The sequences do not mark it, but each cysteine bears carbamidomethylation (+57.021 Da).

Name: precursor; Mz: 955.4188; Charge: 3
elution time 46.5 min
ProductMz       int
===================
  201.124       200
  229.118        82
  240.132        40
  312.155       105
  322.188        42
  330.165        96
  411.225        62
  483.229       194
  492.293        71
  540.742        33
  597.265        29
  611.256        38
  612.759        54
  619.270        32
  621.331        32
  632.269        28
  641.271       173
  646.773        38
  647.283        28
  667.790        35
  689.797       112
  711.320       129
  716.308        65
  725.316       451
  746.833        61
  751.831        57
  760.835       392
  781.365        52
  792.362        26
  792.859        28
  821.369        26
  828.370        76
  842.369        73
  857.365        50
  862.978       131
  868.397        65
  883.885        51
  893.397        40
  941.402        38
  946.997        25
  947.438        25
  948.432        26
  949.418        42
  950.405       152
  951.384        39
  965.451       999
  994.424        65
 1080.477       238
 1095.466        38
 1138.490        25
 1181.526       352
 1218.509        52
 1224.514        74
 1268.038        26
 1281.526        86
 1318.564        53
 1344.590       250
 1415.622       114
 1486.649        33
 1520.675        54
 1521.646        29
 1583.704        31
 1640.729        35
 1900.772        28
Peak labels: y2 (322.19), y4 (492.29), y5 (621.33), y6 (781.37), y7 (868.40), y8 (965.45), y8²⁺ (483.23), y9 (1080.48), y9²⁺ (540.74), y10 (1181.53), y11 (1344.59), y12 (1415.62), y13 (1486.65), y14 (1583.70), y14²⁺ (792.36), y15 (1640.73), y20²⁺ (1138.49), y21²⁺ (1218.51), y22²⁺ (1268.04), y23²⁺ (1318.56), b2 (229.12), b3 (330.17), b7 (857.37), b8 (994.42), b9 (1095.47), b10 (1224.51), b10²⁺ (612.76), b11 (1281.53), b11²⁺ (641.27), b12²⁺ (689.80), b13²⁺ (725.32), b14 (1520.68), b14²⁺ (760.84), b15²⁺ (842.37), b17²⁺ (950.41), y8-H2O (947.44), y8-NH3 (948.43), b3-H2O (312.16), b4-H2O (411.23), b11-H2O²⁺ (632.27), b13-H2O²⁺ (716.31), b14-H2O²⁺ (751.83), b16-H2O²⁺ (883.89), b17-H2O²⁺ (941.40), a2 (201.12), parent-H2O³⁺ (949.42), int PAA (240.13), int PAAYTD (619.27), y14²⁺+i (792.86)
Likeliest peptide: DITVCHMHTEGPAAYTDPSCEGIFR [0.99]
Mods: only the fixed ones | Chemical formula: C121H182N34O41S3 | Matched intensity: 88% | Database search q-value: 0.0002 | Source protein: Acetyl-CoA hydrolase (PSYICH_LOCUS1176, A0A9P0CIF1) | Residues: 90-114 | Organism: Psylliodes chrysocephalus

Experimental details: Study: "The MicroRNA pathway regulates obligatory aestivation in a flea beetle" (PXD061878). Biological source: Psylliodes chrysocephalus. Digested with trypsin. Measured on Q Exactive (HCD).